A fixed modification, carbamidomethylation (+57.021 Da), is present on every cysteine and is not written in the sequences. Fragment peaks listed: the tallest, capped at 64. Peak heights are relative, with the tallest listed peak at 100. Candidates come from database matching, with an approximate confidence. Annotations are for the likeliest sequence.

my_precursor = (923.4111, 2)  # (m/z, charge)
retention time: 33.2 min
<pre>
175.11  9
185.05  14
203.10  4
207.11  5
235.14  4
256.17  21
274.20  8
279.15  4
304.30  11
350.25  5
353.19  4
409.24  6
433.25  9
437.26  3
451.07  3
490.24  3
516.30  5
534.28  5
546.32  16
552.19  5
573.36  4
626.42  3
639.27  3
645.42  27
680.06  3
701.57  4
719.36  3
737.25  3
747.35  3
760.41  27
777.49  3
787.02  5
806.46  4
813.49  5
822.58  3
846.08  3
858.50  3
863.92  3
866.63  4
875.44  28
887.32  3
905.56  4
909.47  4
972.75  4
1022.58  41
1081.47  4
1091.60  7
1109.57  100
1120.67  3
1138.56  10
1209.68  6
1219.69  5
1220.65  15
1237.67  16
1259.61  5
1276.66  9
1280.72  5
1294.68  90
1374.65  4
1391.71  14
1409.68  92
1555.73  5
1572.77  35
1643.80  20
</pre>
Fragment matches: y2 +ER (304.30), y3 +E (433.25), y4 +L (546.32), y5 +V (645.42), y6 +D (760.41), y7 +D (875.44), y8 +F (1022.58), y9 +S (1109.57), y10 +Q (1237.67), y11 +G (1294.68), y12 +D (1409.68), y13 +Y (1572.77), y13++ (787.02), y14 +A (1643.80), y14++ (822.58), b2 +TT (203.10), b3 +A (274.20), b4 +Y (437.26), b5 +D (552.19), b7 +GQ (737.25), y7-NH3 (858.50), y9-H2O (1091.60), y10-H2O (1219.69), y10-NH3 (1220.65), y11-H2O (1276.66), y12-H2O (1391.71), y13-NH3 (1555.73), y15-H2O++ (863.92), b2-H2O (185.05), b3-H2O (256.17), b5-H2O (534.28), b7-H2O (719.36), b8-H2O (806.46), a4 (409.24), y1 or a2 (175.11)
Leading candidate: TTAYDGQSFDDVLEER [near certain, 99%]
Modified residues: none; Chemical formula: C78H116N20O32; Calculated mass: 1844.8065 Da; Precursor error: +0.6 ppm; Intensity explained: 85%

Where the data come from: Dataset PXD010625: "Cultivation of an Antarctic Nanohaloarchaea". Recorded for this sample: run type: fraction series; organism: Candidatus Nanohaloarchaeum antarcticus with Halorubrum lacusprofundi (enrichment co-culture); material: cells (whole cell protein extract); extract: SDS-PAGE gel slice, in-gel trypsin digest; fraction: gel slice 175-315 kDa. Enzyme: trypsin. Analysis was carried out on Orbitrap Fusion Lumos. Fragment tolerance: 0.5 m/z.